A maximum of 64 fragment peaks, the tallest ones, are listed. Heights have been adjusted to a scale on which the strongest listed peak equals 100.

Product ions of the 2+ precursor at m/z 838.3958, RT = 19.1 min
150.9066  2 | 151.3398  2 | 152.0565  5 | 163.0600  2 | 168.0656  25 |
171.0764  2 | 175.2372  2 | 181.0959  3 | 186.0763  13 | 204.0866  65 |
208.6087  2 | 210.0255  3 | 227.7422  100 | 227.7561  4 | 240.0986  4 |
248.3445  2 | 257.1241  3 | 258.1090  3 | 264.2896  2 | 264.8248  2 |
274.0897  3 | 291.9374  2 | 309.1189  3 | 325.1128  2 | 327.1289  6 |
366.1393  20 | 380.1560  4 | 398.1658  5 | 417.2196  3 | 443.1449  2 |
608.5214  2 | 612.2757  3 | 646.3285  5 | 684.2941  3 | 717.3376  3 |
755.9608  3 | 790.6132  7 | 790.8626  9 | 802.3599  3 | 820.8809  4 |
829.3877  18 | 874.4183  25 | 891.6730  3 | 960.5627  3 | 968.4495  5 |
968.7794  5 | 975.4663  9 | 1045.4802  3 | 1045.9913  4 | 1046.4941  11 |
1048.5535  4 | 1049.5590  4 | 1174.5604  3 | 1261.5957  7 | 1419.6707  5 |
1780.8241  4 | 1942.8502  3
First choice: QQSASQATPMTQGQGR, 0.99
Modified residues: none
Theoretical neutral mass: 1674.7744 Da
Precursor error: +1.6 ppm
Bonds covered: 8 of 15
Cleavage: one end was not made by the enzyme
Order not fixed by the main ion series: S3-A4, P9-M10, T11-Q12, G13-R16
Fragment matches:
150.9066  2 <unknown> | 151.3398  2 <unknown> | 152.0565  5 <unknown> | 163.0600  2 <unknown> | 168.0656  25 <unknown> |
171.0764  2 <unknown> | 175.2372  2 <unknown> | 181.0959  3 <unknown> | 186.0763  13 <unknown> | 204.0866  65 <unknown> |
208.6087  2 <unknown> | 210.0255  3 <unknown> | 227.7422  100 <unknown> | 227.7561  4 <unknown> | 240.0986  4 <b(2)-NH3> |
248.3445  2 <unknown> | 257.1241  3 <b(2)> | 258.1090  3 <unknown> | 264.2896  2 <unknown> | 264.8248  2 <unknown> |
274.0897  3 <unknown> | 291.9374  2 <unknown> | 309.1189  3 <unknown> | 325.1128  2 <unknown> | 327.1289  6 <b(3)-NH3> |
366.1393  20 <unknown> | 380.1560  4 <unknown> | 398.1658  5 <b(4)-NH3> | 417.2196  3 <y(4)> | 443.1449  2 <unknown> |
608.5214  2 <unknown> | 612.2757  3 <b(6)-H2O> | 646.3285  5 <y(6)> | 684.2941  3 <b(7)-NH3> | 717.3376  3 <unknown> |
755.9608  3 <unknown> | 790.6132  7 <unknown> | 790.8626  9 <unknown> | 802.3599  3 <b(8)> | 820.8809  4 <unknown> |
829.3877  18 <p-H2O^2+> | 874.4183  25 <y(8)> | 891.6730  3 <unknown> | 960.5627  3 <unknown> | 968.4495  5 <unknown> |
968.7794  5 <unknown> | 975.4663  9 <y(9)> | 1045.4802  3 <unknown> | 1045.9913  4 <unknown> | 1046.4941  11 <y(10)> |
1048.5535  4 <unknown> | 1049.5590  4 <unknown> | 1174.5604  3 <y(11)> | 1261.5957  7 <y(12)> | 1419.6707  5 <y(14)> |
1780.8241  4 <unknown> | 1942.8502  3 <unknown>

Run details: The digesting enzyme was trypsin. The experiment used HCD for fragmentation.